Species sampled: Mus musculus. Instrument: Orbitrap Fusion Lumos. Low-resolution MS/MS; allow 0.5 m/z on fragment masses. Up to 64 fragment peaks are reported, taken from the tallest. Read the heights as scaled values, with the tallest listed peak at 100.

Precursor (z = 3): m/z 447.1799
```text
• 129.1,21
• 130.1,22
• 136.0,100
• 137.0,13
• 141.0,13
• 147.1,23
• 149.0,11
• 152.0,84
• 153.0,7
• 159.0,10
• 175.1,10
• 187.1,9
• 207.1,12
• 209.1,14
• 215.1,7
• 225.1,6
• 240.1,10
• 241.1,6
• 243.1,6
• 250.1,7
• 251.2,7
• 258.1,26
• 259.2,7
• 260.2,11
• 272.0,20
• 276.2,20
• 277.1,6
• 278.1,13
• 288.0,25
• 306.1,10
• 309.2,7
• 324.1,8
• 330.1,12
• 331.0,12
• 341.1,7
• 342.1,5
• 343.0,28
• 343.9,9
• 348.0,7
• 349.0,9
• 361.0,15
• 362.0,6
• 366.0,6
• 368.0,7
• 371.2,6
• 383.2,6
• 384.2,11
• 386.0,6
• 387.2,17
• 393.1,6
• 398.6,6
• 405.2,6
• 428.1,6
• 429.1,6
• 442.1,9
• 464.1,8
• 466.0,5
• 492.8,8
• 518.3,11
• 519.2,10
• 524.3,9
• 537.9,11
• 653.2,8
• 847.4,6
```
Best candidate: ADAHS[+79.9663]MELEEK (0.99)
Chemical formula: C51H83N14O24PS | Precursor error: +1.2 ppm | Explained intensity: 21% | Observed mass: 1338.518 Da | Residues the ladder does not order: A1-D2, H4-M6
Assignments:
258.1  b3
147.1  y1
129.1  y1-H2O
276.2  y2
387.2  y3-H2O
518.3  y4
159.0  a2
240.1  b3-H2O
187.1  b2
492.8  y8-H3PO4++
324.1  y5++
847.4  y7-H3PO4
405.2  y3